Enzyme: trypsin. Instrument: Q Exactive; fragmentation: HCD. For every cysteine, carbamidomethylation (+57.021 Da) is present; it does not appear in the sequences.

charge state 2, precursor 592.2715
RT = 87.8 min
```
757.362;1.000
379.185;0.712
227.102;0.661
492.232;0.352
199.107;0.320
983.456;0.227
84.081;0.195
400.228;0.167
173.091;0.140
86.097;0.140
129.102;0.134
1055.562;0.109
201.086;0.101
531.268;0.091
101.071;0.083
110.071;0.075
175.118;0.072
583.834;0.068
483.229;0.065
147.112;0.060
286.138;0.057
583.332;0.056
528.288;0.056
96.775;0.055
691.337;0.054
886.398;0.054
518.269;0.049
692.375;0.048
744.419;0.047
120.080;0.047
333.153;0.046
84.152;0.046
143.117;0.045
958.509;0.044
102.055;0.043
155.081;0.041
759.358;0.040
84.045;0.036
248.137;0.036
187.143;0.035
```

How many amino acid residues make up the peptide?
Length: 11 residues.

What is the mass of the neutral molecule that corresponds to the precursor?
Subtract 1.00728 from the m/z and multiply the result by 2: 1182.528 Da.

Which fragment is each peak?
175.12 y1, 400.23 y4, 531.27 y5, 757.36 y7, 379.19 y7^2, 886.40 y8, 983.46 y9, 492.23 y9^2, 201.09 b2, 483.23 y9-H2O^2, 173.09 a2, 199.11 EP-CO internal, 227.10 EP internal, 84.05 imm(E-H2O), 102.06 imm(E)

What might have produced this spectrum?
AEPEPEMPAGR
ID confidence: 99%

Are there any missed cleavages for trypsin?
No.

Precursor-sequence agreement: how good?
Using the theoretical m/z of 592.2742, one obtains an error of -4.6 ppm.

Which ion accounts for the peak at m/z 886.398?
The peak at m/z 886.398 is y8: the last 8 residues (EPEMPAGR), charge 1+.

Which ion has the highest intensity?
The peak at m/z 757.362 is the ion y7, which here means the last 7 residues (PEMPAGR), charge 1+.